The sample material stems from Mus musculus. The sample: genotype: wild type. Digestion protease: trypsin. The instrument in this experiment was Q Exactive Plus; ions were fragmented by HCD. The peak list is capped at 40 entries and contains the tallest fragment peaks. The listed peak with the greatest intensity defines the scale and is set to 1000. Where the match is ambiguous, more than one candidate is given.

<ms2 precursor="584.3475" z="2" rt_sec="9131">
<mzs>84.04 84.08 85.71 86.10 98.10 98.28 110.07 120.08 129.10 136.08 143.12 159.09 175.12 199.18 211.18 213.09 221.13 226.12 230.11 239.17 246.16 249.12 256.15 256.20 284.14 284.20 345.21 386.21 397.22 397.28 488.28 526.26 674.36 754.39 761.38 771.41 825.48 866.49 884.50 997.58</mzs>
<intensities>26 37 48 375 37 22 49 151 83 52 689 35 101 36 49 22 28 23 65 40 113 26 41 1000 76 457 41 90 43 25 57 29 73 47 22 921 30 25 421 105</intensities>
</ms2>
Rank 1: (cam)-LLLPWLEAR (confidence 80%)
Annotated peaks: 175.12 is y1, 246.16 is y2, 488.28 is y4, 674.36 is y5, 771.41 is y6, 386.21 is y6^2, 884.50 is y7, 997.58 is y8, 284.20 is b2, 397.28 is b3, 754.39 is y6-NH3, 866.49 is y7-H2O, 143.12 is a1, 256.20 is a2, 397.22 is int LPW, 526.26 is int PWLE, 84.04 is E-H2O immonium, 86.10 is L/I immonium, 159.09 is W immonium